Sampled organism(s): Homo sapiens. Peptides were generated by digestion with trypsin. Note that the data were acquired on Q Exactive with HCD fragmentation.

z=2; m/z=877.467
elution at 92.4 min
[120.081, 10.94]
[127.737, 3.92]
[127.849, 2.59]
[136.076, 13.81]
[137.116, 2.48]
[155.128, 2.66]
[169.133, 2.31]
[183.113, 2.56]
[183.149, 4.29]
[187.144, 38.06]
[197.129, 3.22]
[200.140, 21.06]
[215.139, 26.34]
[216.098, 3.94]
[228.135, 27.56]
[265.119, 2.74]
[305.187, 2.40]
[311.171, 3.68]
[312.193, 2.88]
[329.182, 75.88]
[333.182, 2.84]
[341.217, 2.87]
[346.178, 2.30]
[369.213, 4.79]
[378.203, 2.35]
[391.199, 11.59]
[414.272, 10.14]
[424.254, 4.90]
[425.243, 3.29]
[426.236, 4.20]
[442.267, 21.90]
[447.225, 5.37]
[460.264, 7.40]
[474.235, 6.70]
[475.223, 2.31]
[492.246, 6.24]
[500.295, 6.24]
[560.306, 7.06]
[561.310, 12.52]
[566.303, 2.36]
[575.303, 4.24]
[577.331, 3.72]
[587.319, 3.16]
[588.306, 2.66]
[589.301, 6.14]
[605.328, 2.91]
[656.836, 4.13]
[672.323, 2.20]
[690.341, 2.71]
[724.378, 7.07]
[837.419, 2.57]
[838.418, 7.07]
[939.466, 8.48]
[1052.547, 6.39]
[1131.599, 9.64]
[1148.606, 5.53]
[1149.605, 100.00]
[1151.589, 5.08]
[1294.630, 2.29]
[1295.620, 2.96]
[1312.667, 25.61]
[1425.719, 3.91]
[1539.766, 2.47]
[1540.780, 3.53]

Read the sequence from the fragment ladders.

A precursor at m/z 877.467 with charge 2+ means a neutral mass of 1752.919 Da.

The y series goes from the C-terminus, and its starting value is water plus a proton (19.018):
y1 155.128: +136.110 = K(+8.01)
y? 460.264: +305.136 = a gap (residues unknown)
y? 561.310: +101.046 = T
y? 724.378: +163.068 = Y
y? 838.418: +114.040 = N
y? 939.466: +101.048 = T
y? 1052.547: +113.081 = L/I
y? 1149.605: +97.058 = P
y? 1312.667: +163.062 = Y
Last y -> MH+ (whole peptide): 441.26 = a gap (residues unknown)

The b ions, taken from the N-terminus, build up from a proton (1.007):
b2 215.139: +214.132 = possibly L/I + T
b3 329.182: +114.043 = N
b4 442.267: +113.085 = L/I
b5 605.328: +163.061 = Y

Partial sequence: <gap 214.132>NLYPLTNYT<gap 305.136>K[Label:13C(6)15N(2)]. I and L are not distinguished.

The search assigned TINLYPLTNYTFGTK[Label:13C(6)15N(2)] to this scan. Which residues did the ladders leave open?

The gap of 214.132 is TI, calculated 214.132.
The gap of 305.136 is FGT, calculated 305.138.
Calculated mass 1752.918 Da; observed 1752.919 Da.

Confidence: 99%
Annotated peaks: 155.128 -> y1+; 460.264 -> y4+; 561.310 -> y5+; 724.378 -> y6+; 838.418 -> y7+; 939.466 -> y8+; 1052.547 -> y9+; 1149.605 -> y10+; 575.303 -> y10++; 1312.667 -> y11+; 656.836 -> y11++; 215.139 -> b2+; 329.182 -> b3+; 442.267 -> b4+; 605.328 -> b5+; 137.116 -> y1-H2O+; 1131.599 -> y10-H2O+; 566.303 -> y10-H2O++; 197.129 -> b2-H2O+; 311.171 -> b3-H2O+; 424.254 -> b4-H2O+; 425.243 -> b4-NH3+; 587.319 -> b5-H2O+; 588.306 -> b5-NH3+; 187.144 -> a2+; 414.272 -> a4+; 577.331 -> a5+; 200.140 -> internal IN-CO; 216.098 -> internal TN; 228.135 -> internal IN; 265.119 -> internal YT; 312.193 -> internal PLT; 341.217 -> internal INL; 391.199 -> internal NLY; 426.236 -> internal PLTN; 492.246 -> internal LTNY; 589.301 -> internal PLTNY; 690.341 -> internal PLTNYT; 120.081 -> immonium F; 136.076 -> immonium Y